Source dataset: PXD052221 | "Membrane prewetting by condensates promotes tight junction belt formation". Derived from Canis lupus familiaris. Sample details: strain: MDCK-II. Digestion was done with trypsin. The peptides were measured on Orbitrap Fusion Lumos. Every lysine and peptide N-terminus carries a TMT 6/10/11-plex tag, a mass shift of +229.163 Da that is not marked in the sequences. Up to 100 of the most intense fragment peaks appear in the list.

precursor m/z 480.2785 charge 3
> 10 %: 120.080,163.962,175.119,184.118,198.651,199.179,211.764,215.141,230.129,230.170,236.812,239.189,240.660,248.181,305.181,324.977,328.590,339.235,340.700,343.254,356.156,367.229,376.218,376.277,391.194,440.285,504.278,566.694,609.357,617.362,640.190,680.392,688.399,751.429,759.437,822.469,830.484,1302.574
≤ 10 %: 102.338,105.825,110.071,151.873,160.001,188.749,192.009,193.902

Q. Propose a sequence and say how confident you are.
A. HLEAAALLSER
Probability correct: 99%

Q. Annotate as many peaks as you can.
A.
175.119 y1
391.194 y3
504.278 y4
617.362 y5
688.399 y6
759.437 y7
367.229 b1
184.118 b1^2
240.660 b2^2
609.357 b3
305.181 b3^2
680.392 b4
340.700 b4^2
751.429 b5
376.218 b5^2
822.469 b6
339.235 a1
110.071 H immonium
230.170 cleaved tag

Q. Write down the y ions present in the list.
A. y1, y3, y4, y5, y6 and y7.

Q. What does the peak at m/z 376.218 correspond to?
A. The m/z 376.218 peak is b5^2, meaning the first 5 residues (HLEAA), charge 2+.